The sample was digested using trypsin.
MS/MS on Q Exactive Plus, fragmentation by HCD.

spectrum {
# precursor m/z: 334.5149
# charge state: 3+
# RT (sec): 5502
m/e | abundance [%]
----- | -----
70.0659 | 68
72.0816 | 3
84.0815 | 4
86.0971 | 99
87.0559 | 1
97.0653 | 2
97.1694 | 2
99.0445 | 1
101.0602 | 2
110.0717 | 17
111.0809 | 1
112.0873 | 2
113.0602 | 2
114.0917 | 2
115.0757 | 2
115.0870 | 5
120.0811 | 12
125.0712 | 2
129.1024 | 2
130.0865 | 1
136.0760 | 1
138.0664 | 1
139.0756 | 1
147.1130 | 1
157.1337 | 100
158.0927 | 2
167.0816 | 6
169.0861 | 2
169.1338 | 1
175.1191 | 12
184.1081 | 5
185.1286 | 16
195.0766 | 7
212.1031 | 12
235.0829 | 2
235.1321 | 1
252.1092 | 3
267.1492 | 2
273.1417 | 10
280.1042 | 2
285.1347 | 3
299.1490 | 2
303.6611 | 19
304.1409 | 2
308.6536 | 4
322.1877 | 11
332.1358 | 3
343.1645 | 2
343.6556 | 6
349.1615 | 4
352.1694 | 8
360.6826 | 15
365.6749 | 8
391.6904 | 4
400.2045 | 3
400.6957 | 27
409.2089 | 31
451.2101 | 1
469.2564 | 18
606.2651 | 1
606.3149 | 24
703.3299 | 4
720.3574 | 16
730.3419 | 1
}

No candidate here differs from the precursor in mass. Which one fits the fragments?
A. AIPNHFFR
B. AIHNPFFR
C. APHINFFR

Select A (AIPNHFFR).

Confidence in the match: 99%
Explained peaks: 175.1191: y1, 322.1877: y2, 469.2564: y3, 235.1321: y3 2+, 606.3149: y4, 303.6611: y4 2+, 720.3574: y5, 360.6826: y5 2+, 409.2089: y6 2+, 273.1417: y6 3+, 185.1286: b2, 158.0927: y1-NH3, 703.3299: y5-NH3, 352.1694: y5-NH3 2+, 400.6957: y6-NH3 2+, 157.1337: a2, 184.1081: internal PN-CO, 212.1031: internal PN, 252.1092: internal NH, 285.1347: internal HF, 349.1615: internal PNH, 70.0659: imm P, 86.0971: imm L/I, 87.0559: imm N, 110.0717: imm H, 112.0873: imm R-NH3, 120.0811: imm F